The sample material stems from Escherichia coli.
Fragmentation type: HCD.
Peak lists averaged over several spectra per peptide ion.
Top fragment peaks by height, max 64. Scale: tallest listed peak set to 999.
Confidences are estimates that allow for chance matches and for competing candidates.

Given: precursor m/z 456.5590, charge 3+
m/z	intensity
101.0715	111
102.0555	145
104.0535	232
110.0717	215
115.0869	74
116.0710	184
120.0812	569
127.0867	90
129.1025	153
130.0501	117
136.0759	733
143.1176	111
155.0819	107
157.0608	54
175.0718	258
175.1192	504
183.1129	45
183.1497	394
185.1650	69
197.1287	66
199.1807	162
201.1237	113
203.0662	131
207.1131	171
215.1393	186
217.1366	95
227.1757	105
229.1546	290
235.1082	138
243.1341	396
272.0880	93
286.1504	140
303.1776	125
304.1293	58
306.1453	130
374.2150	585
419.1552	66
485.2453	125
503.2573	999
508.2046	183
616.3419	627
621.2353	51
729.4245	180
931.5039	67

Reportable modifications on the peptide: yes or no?
No modification to report.

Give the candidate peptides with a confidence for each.
DSSFAMLLEAQR (0.99)

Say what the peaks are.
{"y4": 503.2573, "y5": 616.3419, "y3": 374.2150, "imm(F)": 120.0812, "y1": 175.1192, "LE internal": 243.1341, "a2": 175.0718, "imm(M)": 104.0535, "LE-CO internal": 215.1393, "b5": 508.2046, "y6": 729.4245, "SF-CO internal": 207.1131, "LL-CO internal": 199.1807, "imm(E)": 102.0555, "y2-NH3": 286.1504, "SF internal": 235.1082, "b2": 203.0662, "SFA internal": 306.1453, "y4-H2O": 485.2453, "y2": 303.1776, "imm(Q)": 101.0715, "LL internal": 227.1757, "b3-H2O": 272.0880, "y8": 931.5039, "b4-H2O": 419.1552, "b6-H2O": 621.2353}

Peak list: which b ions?
b2 and b5.

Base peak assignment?
Peak at m/z 503.2573, assigned y4: the last 4 residues (EAQR), charge 1+.